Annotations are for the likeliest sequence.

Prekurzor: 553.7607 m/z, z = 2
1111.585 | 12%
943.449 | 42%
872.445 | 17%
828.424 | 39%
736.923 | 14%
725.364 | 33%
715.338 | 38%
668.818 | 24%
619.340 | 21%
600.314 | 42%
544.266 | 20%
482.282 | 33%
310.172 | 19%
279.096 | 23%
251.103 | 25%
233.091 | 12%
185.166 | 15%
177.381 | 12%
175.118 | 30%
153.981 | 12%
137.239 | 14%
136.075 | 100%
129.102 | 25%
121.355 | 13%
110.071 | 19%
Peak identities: [(175.118, "y_1 +R"), (600.314, "y_4 +YYV"), (715.338, "y_5 +D"), (828.424, "y_6 +L"), (943.449, "y_7 +D"), (279.096, "b_2 +YD"), (251.103, "a_2"), (136.075, "Imm-Y")]
Potential peptides:
1. YDLDYYVR [0.99]
Formula: C52H71N11O16
Theoretical neutral mass: 1105.5080 Da
Precursor mass error: -1.1 ppm
Share of listed intensity explained: 52%
Bonds covered: 5 of 7
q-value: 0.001
Protein: Pyruvate carboxylase (CPZ25_016565, A0A4V1GMD1)
Protein positions: 683-690
Protein's organism: Eubacterium maltosivorans
Precursor neutral mass: 1105.507 Da
Residues whose order the peaks leave open: Y5-V7

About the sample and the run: The sample comes from Eubacterium maltosivorans. Sample conditions: material: cells; medium: basal medium with 2.5 g/L peptone and 2.5 g/L yeast extract; time: late exponential phase. The protease here was trypsin. The instrument was Orbitrap Exploris 480, and the fragmentation method was HCD.